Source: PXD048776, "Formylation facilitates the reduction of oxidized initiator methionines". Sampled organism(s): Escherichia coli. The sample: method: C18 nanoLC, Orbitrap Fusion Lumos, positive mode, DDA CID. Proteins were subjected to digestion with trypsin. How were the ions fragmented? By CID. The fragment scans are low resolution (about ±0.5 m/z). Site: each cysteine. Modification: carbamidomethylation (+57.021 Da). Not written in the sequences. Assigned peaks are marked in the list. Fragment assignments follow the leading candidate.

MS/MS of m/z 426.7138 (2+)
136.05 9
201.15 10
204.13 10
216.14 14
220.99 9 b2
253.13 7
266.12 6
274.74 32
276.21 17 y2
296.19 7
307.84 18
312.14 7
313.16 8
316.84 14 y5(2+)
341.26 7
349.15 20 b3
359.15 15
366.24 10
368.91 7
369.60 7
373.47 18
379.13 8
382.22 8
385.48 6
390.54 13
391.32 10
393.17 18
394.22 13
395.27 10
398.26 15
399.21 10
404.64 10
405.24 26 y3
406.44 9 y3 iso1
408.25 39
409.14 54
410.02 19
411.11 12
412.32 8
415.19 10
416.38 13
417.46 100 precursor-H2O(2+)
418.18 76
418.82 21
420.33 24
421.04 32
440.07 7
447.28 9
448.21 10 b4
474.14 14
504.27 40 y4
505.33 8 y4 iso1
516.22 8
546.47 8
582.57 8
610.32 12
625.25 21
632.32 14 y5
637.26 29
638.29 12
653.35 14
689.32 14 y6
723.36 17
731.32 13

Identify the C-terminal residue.
R, arginine.

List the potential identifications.
YGQVETR
Match probability: 0.95